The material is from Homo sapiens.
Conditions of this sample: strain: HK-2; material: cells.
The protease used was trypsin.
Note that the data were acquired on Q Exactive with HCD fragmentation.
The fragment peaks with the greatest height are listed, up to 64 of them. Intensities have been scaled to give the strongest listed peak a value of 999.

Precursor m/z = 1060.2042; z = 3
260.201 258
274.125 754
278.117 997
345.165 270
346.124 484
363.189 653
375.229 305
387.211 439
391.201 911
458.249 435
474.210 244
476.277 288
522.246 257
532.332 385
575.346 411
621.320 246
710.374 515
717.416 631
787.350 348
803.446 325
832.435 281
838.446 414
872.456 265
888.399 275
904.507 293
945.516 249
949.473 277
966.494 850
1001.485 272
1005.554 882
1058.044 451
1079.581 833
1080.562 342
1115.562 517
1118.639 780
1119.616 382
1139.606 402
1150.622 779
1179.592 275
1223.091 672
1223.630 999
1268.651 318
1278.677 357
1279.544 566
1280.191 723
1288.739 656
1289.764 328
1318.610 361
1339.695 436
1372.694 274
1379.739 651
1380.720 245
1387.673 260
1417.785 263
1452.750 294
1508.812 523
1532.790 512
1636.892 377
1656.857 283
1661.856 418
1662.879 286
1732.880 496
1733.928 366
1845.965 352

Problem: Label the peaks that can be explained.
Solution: 278.117 b2+ | 391.201 b3+ | 458.249 internal-NLMV | 522.246 b4+ | 532.332 y4+ | 621.320 b5+ | 717.416 y6+ | 832.435 y7+ | 872.456 y16++ | 945.516 y8+ | 949.473 b8+ | 1058.044 y20++ | 1115.562 y21++ | 1139.606 y10+ | 1179.592 y22++ | 1223.091 y23++ | 1268.651 y11+ | 1339.695 y12+ | 1452.750 y13+ | 1656.857 y15+

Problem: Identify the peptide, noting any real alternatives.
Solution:
* YNLMVLSQDGSVQSGFLAEGHLDGQPFLR, 0.99